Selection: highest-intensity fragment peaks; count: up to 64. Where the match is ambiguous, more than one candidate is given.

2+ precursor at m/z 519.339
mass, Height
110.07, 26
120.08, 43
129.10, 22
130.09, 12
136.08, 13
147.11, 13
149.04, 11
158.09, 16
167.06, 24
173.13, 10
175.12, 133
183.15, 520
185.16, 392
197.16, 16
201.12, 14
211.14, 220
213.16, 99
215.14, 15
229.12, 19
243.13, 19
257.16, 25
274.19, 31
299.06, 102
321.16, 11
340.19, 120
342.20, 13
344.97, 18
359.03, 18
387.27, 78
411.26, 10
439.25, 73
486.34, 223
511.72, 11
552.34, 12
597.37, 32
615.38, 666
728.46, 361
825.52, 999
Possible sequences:
  LVPLEVIVR [99%]
Explained intensity: 92%
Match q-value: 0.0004
Residues whose order the peaks leave open: L1-V2
Peak assignments:
158.09,y_1-NH3
175.12,y_1
183.15,int. PL-CO
185.16,a_2
201.12,int. EV-CO
211.14,int. PL
213.16,b_2
215.14,int. LE-CO
229.12,int. EV
243.13,int. LE
257.16,y_2-NH3
274.19,y_2
340.19,int. PLE
342.20,int. LEV
387.27,y_3
439.25,int. VPLE
486.34,y_4
552.34,b_5
597.37,y_5-H2O
615.38,y_5
728.46,y_6
825.52,y_7

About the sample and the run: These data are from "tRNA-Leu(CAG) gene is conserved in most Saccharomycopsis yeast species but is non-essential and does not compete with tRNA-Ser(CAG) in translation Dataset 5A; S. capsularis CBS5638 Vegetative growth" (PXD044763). The sample is from Saccharomycopsis capsularis. Experimental condition: strain: CBS5638; material: cells; time: 3 days (vegetative growth); medium: YPD agar. Enzymatic digestion was performed using trypsin. MS instrument: Q Exactive. Charge deconvolution was applied to those fragments whose charge was readable.